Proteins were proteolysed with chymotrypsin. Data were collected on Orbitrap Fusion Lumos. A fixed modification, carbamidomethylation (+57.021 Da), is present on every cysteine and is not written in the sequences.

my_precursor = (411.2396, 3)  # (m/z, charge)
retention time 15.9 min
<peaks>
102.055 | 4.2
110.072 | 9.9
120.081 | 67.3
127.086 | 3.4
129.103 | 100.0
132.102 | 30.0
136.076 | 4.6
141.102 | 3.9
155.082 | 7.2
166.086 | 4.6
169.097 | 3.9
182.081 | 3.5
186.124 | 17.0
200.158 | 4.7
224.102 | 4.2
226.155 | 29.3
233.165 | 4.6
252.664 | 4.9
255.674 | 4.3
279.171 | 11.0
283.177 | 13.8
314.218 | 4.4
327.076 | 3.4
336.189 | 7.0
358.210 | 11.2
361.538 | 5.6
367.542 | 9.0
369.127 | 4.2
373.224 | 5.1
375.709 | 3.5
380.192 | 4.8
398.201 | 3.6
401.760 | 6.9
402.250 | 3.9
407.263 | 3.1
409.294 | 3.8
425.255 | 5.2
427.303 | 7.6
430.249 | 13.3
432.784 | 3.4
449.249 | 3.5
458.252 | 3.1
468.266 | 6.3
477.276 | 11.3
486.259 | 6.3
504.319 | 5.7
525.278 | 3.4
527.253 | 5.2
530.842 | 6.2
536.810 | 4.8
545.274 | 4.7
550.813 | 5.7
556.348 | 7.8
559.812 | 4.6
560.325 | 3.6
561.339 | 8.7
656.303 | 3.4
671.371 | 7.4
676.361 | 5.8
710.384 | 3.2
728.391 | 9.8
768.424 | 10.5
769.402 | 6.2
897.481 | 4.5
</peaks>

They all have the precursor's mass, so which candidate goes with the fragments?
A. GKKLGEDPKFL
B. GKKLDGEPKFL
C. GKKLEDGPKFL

C, which is GKKLEDGPKFL. b and y ions matched: 11 for A, 11 for B and 16 for C.

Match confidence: confident
Annotation:
imm E	102.055
imm F	120.081
y1+	132.102
b2-NH3+	169.097
b2+	186.124
y4++	252.664
y2+	279.171
int GPK	283.177
b3+	314.218
b6++	336.189
int PKF	373.224
int DGPK	398.201
y3+	407.263
b4-H2O+	409.294
b4+	427.303
int GPKF	430.249
b9-H2O++	468.266
b9++	477.276
int KLED	486.259
y4+	504.319
b10++	550.813
b5+	556.348
y5+	561.339
b6+	671.371
y6+	676.361
b7-H2O+	710.384
b7+	728.391